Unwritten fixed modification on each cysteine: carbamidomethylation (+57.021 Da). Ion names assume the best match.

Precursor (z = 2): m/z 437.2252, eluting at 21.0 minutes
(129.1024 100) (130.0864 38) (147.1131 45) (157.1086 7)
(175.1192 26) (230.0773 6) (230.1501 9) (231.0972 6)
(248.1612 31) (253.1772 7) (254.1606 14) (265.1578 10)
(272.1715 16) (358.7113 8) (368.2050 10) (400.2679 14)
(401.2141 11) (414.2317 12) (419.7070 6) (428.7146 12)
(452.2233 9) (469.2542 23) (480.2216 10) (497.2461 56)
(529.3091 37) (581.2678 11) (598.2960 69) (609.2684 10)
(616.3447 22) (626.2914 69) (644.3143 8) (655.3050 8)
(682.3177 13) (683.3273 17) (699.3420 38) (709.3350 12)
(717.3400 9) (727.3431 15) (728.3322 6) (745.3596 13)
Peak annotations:
y1	147.1131
y2	248.1612
y6	717.3400
b2	254.1606
b3	368.2050
b4	497.2461
b5	626.2914
b6	727.3431
y1-H2O	129.1024
y1-NH3	130.0864
y2-H2O	230.1501
y6-H2O	699.3420
b4-NH3	480.2216
b5-NH3	609.2684
b6-H2O	709.3350
a4	469.2542
a5	598.2960
precursor-NH3++	428.7146
int(ET)	231.0972
Plausible peptides:
1. RPNEETK, probability 0.99
Elemental formula: C35H60N12O14 | Mass error: +0.7 ppm | Share of listed intensity explained: 68% | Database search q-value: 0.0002 | Protein: E3 ubiquitin-protein ligase RBBP6 (RBBP6, Q7Z6E9) | Protein positions: 1553-1559 | Organism: Homo sapiens

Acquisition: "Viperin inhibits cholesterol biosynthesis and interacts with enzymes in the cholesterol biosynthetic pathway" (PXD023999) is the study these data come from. This one is from Homo sapiens. Sample conditions: strain: HEK293T; material: cells; genotype: 3x-FLAG-viperin overexpression; treatment: anti-FLAG pull-down; extract: anti-FLAG immunoprecipitation. Protease for the digest: trypsin. The peptide ions were fragmented by HCD; the mass spectrometer was Orbitrap Fusion.